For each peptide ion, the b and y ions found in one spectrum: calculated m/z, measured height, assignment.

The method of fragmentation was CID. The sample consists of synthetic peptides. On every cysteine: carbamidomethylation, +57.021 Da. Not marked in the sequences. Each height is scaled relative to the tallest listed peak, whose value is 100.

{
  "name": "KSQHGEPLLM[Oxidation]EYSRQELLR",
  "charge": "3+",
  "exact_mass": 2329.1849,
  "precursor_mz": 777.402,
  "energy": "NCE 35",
  "mass_to_charge": [241.130,288.203,329.698,334.162,344.193,401.287,439.230,451.264,481.252,495.772,530.330,532.796,538.273,569.290,597.317,658.388,667.316,670.835,715.343,814.489,832.445,836.909,877.453,896.967,900.939,901.521,925.477,965.460,990.537,994.007,1022.002,1058.036,1064.585,1078.544,1101.552,1137.572,1193.627,1266.615,1429.678,1663.884],
  "abundance": [1,3,1,1,4,13,2,3,13,2,2,17,3,2,5,7,19,7,10,2,68,5,4,12,5,5,100,19,8,85,10,26,4,24,33,1,1,3,1,1],
  "ion": ["b4 2+","y2","y5 2+","b6 2+","b3","y3","b8 2+","y7 2+","b4","b9 2+","y4","y8 2+","b5","b10 2+","y9 2+","y5","b6","y10 2+","b12 2+","y6","y13 2+","b14 2+","b8","y14 2+","b15 2+","y7","y15 2+","b16 2+","b9","y16 2+","b17 2+","y17 2+","y8","b18 2+","y18 2+","b10","y9","b11","b12","y13"]
}

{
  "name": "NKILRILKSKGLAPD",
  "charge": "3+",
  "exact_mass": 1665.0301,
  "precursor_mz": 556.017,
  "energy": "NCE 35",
  "mass_to_charge": [231.098,235.160,243.145,300.671,302.135,313.211,344.187,356.229,369.753,408.235,426.295,469.313,472.240,490.342,521.319,533.858,599.369,600.335,625.414,626.417,655.911,682.959,687.367,712.453,718.477,738.498,776.501,815.462,851.583,928.546,979.677,1041.630,1066.709,1194.804],
  "abundance": [24,1,6,1,3,2,2,6,3,2,6,4,3,17,18,17,5,4,2,2,36,8,8,68,100,4,3,4,6,1,2,1,1,1],
  "ion": ["y2","b4 2+","b2","y6 2+","y3","b5 2+","y7 2+","b3","b6 2+","y8 2+","b7 2+","b4","y5","b8 2+","y10 2+","b9 2+","y11 2+","y6","b5","b11 2+","y12 2+","b12 2+","y7","y13 2+","b13 2+","b6","y14 2+","y8","b7","y9","b8","y10","b9","b10"]
}

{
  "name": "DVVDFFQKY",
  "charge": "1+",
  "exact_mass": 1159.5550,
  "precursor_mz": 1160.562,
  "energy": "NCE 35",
  "mass_to_charge": [429.198,438.235,576.266,585.303,723.335,732.372,847.398,851.393,946.467,979.488,1045.535],
  "abundance": [23,13,66,42,96,100,64,66,28,18,55],
  "ion": ["b4","y3","b5","y4","b6","y5","y6","b7","y7","b8","y8"]
}

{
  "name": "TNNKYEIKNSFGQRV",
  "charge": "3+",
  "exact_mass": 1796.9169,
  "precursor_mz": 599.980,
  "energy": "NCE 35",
  "mass_to_charge": [216.098,230.137,274.187,303.672,311.153,330.141,347.188,402.246,404.209,432.217,458.236,459.267,468.257,496.264,524.799,553.285,589.320,606.336,621.299,670.852,693.368,734.899,750.342,762.876,791.920,807.411,840.926,848.942,863.426,935.506,991.521,1048.590,1177.632,1340.696],
  "abundance": [10,1,4,3,3,3,1,5,4,1,5,53,31,12,93,29,12,31,9,77,53,28,37,2,63,100,5,2,44,4,11,2,1,1],
  "ion": ["b2","y4 2+","y2","y5 2+","b5 2+","b3","y6 2+","y3","y7 2+","b7 2+","b4","y4","y8 2+","b8 2+","y9 2+","b9 2+","y10 2+","y5","b5","y11 2+","y6","y12 2+","b6","b13 2+","y13 2+","y7","b14 2+","y14 2+","b7","y8","b8","y9","y10","y11"]
}

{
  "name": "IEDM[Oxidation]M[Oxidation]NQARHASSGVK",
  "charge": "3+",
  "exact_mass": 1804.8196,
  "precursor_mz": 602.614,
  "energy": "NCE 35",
  "mass_to_charge": [239.137,243.134,246.181,274.656,303.203,343.185,358.161,390.235,421.236,456.754,477.267,505.196,520.783,548.304,561.239,577.805,629.769,651.323,652.232,665.287,685.363,724.840,752.319,766.275,780.830,782.354,830.364,841.464,846.875,894.333,912.501,965.370,1040.560,1121.471,1154.603,1258.530],
  "abundance": [1,8,1,1,1,1,2,1,2,3,2,1,2,2,3,5,1,6,1,2,2,13,1,1,5,100,12,1,33,1,1,1,1,1,1,1],
  "ion": ["y5 2+","b2","y2","y6 2+","y3","y7 2+","b3","y4","y8 2+","y9 2+","y5","b4","y10 2+","y6","b9 2+","y11 2+","b10 2+","y12 2+","b5","b11 2+","y7","y13 2+","b13 2+","b6","b14 2+","y14 2+","b15 2+","y8","y15 2+","b7","y9","b8","y10","b9","y11","b10"]
}

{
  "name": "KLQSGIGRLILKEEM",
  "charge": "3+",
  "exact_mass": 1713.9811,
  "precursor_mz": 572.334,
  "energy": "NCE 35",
  "mass_to_charge": [229.142,242.186,279.101,314.195,325.165,370.245,381.707,408.144,420.756,438.249,457.277,477.298,514.298,516.299,533.840,536.238,544.810,590.382,601.352,627.382,629.863,649.323,654.430,673.379,684.404,718.951,737.408,762.407,783.472,793.950,840.505,875.491,953.589,1031.592,1066.673,1088.613,1179.757,1201.697,1258.719,1307.852,1345.751],
  "abundance": [1,10,3,1,2,16,2,2,6,4,5,5,6,8,10,18,18,26,2,2,8,8,16,30,3,11,51,4,29,100,1,2,1,1,3,1,3,1,1,1,1],
  "ion": ["b4 2+","b2","y2","b6 2+","y5 2+","b3","y6 2+","y3","b8 2+","y7 2+","b4","b9 2+","b5","y8 2+","b10 2+","y4","y9 2+","b11 2+","y10 2+","b6","y11 2+","y5","b12 2+","y12 2+","b7","b13 2+","y13 2+","y6","b14 2+","y14 2+","b8","y7","b9","y8","b10","y9","b11","y10","y11","b12","y12"]
}

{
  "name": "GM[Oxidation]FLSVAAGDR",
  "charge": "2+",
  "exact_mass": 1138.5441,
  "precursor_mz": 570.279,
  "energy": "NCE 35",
  "mass_to_charge": [175.119,205.064,245.124,290.146,338.175,347.167,352.133,418.204,465.217,468.251,489.242,541.769,552.249,588.310,651.317,675.342,722.354,788.426,793.391,850.413,935.495,965.440],
  "abundance": [4,12,1,8,1,40,31,45,37,5,80,5,50,35,30,100,18,35,25,8,63,5],
  "ion": ["y1","b2","y5 2+","y2","y7 2+","y3","b3","y4","b4","y9 2+","y5","y10 2+","b5","y6","b6","y7","b7","y8","b8","b9","y9","b10"]
}

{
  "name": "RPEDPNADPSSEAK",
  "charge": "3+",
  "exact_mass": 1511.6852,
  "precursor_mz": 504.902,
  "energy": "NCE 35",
  "mass_to_charge": [147.113,174.100,217.616,218.150,254.161,261.132,298.145,309.658,347.193,355.167,367.172,383.204,390.685,402.690,434.225,448.199,459.712,496.725,498.231,521.257,583.757,595.283,618.309,630.273,648.279,678.799,683.797,709.326,733.336,780.363,804.373,895.390,918.416],
  "abundance": [1,1,1,6,2,1,1,63,1,14,13,2,49,8,3,100,1,3,31,4,1,3,97,1,3,1,4,10,25,5,9,15,1],
  "ion": ["y1","y3 2+","y4 2+","y2","b2","y5 2+","b5 2+","y6 2+","y3","b6 2+","y7 2+","b3","b7 2+","y8 2+","y4","b8 2+","y9 2+","b9 2+","b4","y5","b11 2+","b5","y6","y12 2+","b12 2+","y13 2+","b13 2+","b6","y7","b7","y8","b8","y9"]
}

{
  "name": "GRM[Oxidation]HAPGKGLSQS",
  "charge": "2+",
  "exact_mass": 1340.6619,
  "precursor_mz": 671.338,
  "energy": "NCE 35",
  "mass_to_charge": [321.140,422.730,426.219,434.225,454.730,491.246,491.259,498.224,511.272,554.788,564.777,569.261,618.817,642.828,676.362,723.336,773.415,844.452,851.430,981.511,1021.536,1128.547],
  "abundance": [2,1,4,9,2,5,5,15,6,10,1,81,93,2,1,2,100,15,20,3,6,1],
  "ion": ["y3","y9 2+","b8 2+","y4","b9 2+","y5","y10 2+","b4","b10 2+","b11 2+","y11 2+","b5","b12 2+","y12 2+","y7","b7","y8","y9","b8","y10","b10","y11"]
}

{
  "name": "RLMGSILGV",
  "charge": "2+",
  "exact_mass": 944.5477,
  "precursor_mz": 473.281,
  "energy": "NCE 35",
  "mass_to_charge": [175.108,270.192,273.147,288.192,329.689,386.231,401.233,401.276,414.742,458.254,488.308,545.286,545.329,658.370,676.370,771.455,789.454,828.476],
  "abundance": [28,3,1,26,2,21,17,17,55,1,1,9,9,57,2,100,1,29],
  "ion": ["y2","b2","b5 2+","y3","b6 2+","b7 2+","b3","y4","b8 2+","b4","y5","b5","y6","b6","y7","b7","y8","b8"]
}

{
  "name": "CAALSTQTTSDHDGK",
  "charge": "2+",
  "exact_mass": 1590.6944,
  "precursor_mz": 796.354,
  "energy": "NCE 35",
  "mass_to_charge": [232.075,303.112,319.161,380.167,416.196,456.220,503.228,545.244,571.247,588.760,604.276,637.278,645.302,658.279,680.821,694.791,716.339,723.302,732.334,759.327,833.382,860.374,934.430,988.433,1021.462,1089.481,1136.489,1176.513,1273.548,1289.597,1360.634,1388.575,1445.596],
  "abundance": [13,64,8,1,13,18,6,3,9,4,3,1,13,22,35,3,8,4,16,29,10,35,2,16,3,49,9,100,8,29,56,21,3],
  "ion": ["b2","b3","y3","y7 2+","b4","y4","b5","y10 2+","y5","y11 2+","b6","b12 2+","y12 2+","y6","y13 2+","b13 2+","y14 2+","b14 2+","b7","y7","b8","y8","b9","y9","b10","y10","b11","y11","b12","y12","y13","b13","b14"]
}

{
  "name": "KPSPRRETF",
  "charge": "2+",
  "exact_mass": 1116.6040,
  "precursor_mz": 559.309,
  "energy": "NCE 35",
  "mass_to_charge": [166.086,226.155,267.134,313.187,354.693,396.177,403.219,410.240,426.246,446.735,476.770,495.262,552.278,708.379,722.442,805.432,851.485,892.464,952.532,989.516],
  "abundance": [41,2,14,21,22,6,8,17,12,12,100,12,8,52,1,10,5,2,25,5],
  "ion": ["y1","b2","y2","b3","y5 2+","y3","y6 2+","b4","b7 2+","y7 2+","b8 2+","y8 2+","y4","y5","b6","y6","b7","y7","b8","y8"]
}

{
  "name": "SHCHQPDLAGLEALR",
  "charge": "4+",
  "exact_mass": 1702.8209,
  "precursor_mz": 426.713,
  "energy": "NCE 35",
  "mass_to_charge": [175.119,180.124,193.068,217.420,225.098,244.645,288.114,288.203,301.187,325.627,329.698,359.240,365.216,368.494,374.153,385.129,406.189,421.758,449.203,472.882,479.272,488.209,488.283,510.577,522.188,523.727,527.798,552.238,601.367,608.780,650.246,658.388,660.357,673.301,708.820,729.425,740.372,747.299,765.362,862.326,957.536,975.410,1103.469],
  "abundance": [7,2,1,1,1,5,8,8,4,2,3,29,1,3,1,1,15,1,17,10,1,33,33,2,1,11,1,100,2,48,1,2,1,12,2,1,1,1,1,1,1,1,1],
  "ion": ["y1","y3 2+","b3 2+","b5 3+","b2","y4 2+","b7 3+","y2","y5 2+","b5 2+","y6 2+","y3","y7 2+","b10 3+","b6 2+","b3","b11 3+","y8 2+","b12 3+","b13 3+","y9 2+","b8 2+","y4","b14 3+","b4","b9 2+","y10 2+","b10 2+","y5","b11 2+","b5","y6","y12 2+","b12 2+","b13 2+","y7","y13 2+","b6","b14 2+","b7","y9","b8","b10"]
}

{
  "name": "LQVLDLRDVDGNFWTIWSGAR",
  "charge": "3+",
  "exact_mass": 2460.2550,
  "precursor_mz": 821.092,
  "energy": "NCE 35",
  "mass_to_charge": [242.150,246.156,288.648,303.178,341.218,345.190,390.210,395.714,419.761,454.302,477.274,488.754,526.809,562.288,569.329,576.289,584.322,612.833,619.309,647.820,669.854,682.413,689.373,705.333,743.388,754.868,790.421,812.381,836.428,838.515,886.952,890.432,943.494,946.974,953.541,976.500,1004.487,1036.534,1052.610,1061.029,1080.050,1108.560,1110.563,1123.568,1144.079,1167.637,1174.593,1224.658,1237.611,1294.633,1338.701,1409.660,1485.770,1508.728,1623.755,1671.849,1772.897,1885.981],
  "abundance": [5,1,1,13,7,1,19,1,1,2,1,7,1,4,4,77,4,2,1,3,19,2,38,2,73,4,80,7,24,4,33,6,22,13,3,65,19,23,14,44,37,2,100,10,8,11,1,2,1,5,8,3,8,1,1,2,1,1],
  "ion": ["b2","y2","y5 2+","y3","b3","y6 2+","y4","y7 2+","b7 2+","b4","b8 2+","y8 2+","b9 2+","y9 2+","b5","y5","b10 2+","b11 2+","y10 2+","y11 2+","b12 2+","b6","y6","y12 2+","b13 2+","y13 2+","y7","y14 2+","b14 2+","b7","b15 2+","y15 2+","b16 2+","y16 2+","b8","y8","y17 2+","b17 2+","b9","y18 2+","b18 2+","b19 2+","y19 2+","y9","b20 2+","b10","y20 2+","b11","y10","y11","b12","y12","b13","y13","y14","b14","b15","b16"]
}